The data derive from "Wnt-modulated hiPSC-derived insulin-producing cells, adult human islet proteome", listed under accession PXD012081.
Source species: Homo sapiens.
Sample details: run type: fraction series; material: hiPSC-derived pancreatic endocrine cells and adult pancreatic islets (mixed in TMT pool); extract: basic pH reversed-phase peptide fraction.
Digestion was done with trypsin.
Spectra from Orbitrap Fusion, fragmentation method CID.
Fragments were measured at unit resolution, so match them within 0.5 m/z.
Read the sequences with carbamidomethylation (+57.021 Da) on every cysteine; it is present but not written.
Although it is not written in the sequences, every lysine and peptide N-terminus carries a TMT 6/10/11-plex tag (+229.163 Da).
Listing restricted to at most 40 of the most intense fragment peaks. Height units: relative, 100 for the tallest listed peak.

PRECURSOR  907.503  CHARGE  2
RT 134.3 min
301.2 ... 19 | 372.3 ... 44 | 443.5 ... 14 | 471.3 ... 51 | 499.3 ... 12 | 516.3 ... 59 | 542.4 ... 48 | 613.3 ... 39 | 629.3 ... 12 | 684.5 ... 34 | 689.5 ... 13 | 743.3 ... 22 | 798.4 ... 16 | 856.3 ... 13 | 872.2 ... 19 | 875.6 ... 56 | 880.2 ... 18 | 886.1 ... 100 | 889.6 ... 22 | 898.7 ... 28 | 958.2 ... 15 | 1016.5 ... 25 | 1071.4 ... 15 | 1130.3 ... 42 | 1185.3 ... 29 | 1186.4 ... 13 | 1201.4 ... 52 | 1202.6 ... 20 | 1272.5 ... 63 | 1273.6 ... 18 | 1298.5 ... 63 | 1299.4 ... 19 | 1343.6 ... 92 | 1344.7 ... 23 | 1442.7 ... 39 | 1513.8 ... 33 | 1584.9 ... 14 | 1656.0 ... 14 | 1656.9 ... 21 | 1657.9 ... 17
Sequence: AAVAAANCINIPLMR (0.99)
Formula: C75[13C]4H137N22[15N]O21S2 | Matched intensity: 72% | Bond coverage: 11 of 14 | Observed mass: 1812.991 Da | Cleavage: one end was not made by the enzyme | Order not shown by the fragments: P12-R15
Assignments: 301.2 b1 | 372.3 b2 | 443.5 a3 | 471.3 b3 | 499.3 y4-NH3 | 516.3 y4 | 542.4 b4 | 613.3 b5 | 629.3 y5 | 684.5 b6 | 743.3 y6 | 798.4 b7 | 856.3 y7 | 898.7 p-H2O++ | 1016.5 y8 | 1071.4 b9 | 1130.3 y9 | 1201.4 y10 | 1202.6 y10 isotope | 1272.5 y11 | 1273.6 y11 isotope | 1298.5 b11 | 1299.4 b11 isotope | 1343.6 y12 | 1344.7 y12 isotope | 1442.7 y13 | 1513.8 y14